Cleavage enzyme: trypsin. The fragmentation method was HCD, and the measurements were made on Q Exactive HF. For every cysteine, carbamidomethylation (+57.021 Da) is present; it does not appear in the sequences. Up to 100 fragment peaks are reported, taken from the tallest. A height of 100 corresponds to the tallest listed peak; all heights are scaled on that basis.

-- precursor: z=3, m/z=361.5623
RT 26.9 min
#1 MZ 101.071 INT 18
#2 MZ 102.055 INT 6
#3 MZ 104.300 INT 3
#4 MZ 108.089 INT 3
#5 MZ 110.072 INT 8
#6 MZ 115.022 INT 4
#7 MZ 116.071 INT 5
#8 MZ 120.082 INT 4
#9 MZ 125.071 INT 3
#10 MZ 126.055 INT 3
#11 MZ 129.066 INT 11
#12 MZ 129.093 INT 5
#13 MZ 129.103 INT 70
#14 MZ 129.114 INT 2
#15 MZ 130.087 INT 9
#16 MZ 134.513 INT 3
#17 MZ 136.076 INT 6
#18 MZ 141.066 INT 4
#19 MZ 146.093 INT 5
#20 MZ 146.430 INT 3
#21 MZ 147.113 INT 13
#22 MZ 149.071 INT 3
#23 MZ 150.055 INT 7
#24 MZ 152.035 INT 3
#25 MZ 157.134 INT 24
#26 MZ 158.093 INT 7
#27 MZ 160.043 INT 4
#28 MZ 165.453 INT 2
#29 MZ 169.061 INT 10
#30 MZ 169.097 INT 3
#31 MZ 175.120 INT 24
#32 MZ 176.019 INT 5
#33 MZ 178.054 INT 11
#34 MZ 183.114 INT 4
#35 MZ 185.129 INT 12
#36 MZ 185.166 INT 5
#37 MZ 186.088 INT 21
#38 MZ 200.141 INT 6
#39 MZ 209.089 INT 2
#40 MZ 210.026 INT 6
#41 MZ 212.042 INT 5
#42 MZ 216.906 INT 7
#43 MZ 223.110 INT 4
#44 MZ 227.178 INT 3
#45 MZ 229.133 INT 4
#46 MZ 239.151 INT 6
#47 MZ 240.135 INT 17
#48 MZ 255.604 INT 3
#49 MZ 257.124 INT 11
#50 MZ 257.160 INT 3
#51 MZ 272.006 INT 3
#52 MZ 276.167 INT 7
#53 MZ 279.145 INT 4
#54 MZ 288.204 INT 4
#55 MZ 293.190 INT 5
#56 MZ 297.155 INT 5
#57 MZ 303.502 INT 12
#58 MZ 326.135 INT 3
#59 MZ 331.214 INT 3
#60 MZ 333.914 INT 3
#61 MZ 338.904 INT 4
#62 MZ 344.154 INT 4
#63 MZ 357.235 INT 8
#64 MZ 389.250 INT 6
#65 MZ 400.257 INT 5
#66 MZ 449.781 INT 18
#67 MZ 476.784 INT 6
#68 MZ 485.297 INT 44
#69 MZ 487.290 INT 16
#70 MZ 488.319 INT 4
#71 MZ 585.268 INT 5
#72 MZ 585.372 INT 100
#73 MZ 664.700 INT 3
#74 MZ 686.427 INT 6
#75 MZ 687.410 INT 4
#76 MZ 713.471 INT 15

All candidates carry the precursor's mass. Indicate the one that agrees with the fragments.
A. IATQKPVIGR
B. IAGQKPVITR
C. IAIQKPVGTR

B, peptide IAGQKPVITR.

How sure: 0.99
Matched peaks: 101.07 = imm Q, 129.11 = imm R, 157.13 = a2+, 158.09 = y1-NH3+, 175.12 = y1+, 185.13 = b2+, 257.12 = int(AGQ), 276.17 = y2+, 293.19 = y5++, 357.24 = y6++, 389.25 = y3+, 449.78 = y8++, 476.78 = y9-NH3++, 485.30 = y9++, 488.32 = y4+, 585.37 = y5+, 713.47 = y6+